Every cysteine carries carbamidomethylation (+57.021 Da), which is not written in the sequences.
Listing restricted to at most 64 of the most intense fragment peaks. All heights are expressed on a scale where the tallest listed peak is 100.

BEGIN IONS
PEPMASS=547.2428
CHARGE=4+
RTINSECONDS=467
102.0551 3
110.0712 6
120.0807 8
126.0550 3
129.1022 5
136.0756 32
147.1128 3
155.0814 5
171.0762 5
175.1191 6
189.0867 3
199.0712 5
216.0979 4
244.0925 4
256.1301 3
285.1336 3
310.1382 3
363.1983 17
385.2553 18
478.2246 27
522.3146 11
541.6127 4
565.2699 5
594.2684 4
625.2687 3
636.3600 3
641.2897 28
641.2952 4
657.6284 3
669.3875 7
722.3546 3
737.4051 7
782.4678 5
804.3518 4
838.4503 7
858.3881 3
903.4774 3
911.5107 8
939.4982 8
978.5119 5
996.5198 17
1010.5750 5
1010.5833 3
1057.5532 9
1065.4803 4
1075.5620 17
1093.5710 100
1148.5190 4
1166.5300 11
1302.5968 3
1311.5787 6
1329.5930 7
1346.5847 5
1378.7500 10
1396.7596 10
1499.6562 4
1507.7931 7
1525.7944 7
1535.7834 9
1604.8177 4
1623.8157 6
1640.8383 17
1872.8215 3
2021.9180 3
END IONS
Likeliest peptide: ESPPDFHKPMDTYYDSTR (fairly high)
Modified residues: none
Formula: C96H136N24O33S
Explained intensity: 29%
Bond coverage: 7 of 17
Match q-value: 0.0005
Neutral mass: 2184.942 Da
Marked peaks:
102.0551: a1
110.0712: Imm-H
120.0807: Imm-F
136.0756: Imm-Y
175.1191: y1
189.0867: a2
199.0712: b2-H2O
310.1382: internal PPD
363.1983: y3
478.2246: y4
594.2684: internal PPDFH
641.2897: y5
804.3518: y6
1148.5190: b10-H2O
1166.5300: b10
1872.8215: y15

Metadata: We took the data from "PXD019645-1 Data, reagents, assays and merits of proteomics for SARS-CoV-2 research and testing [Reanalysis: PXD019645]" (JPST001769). The sample was digested using trypsin. The data come from Orbitrap Fusion Lumos.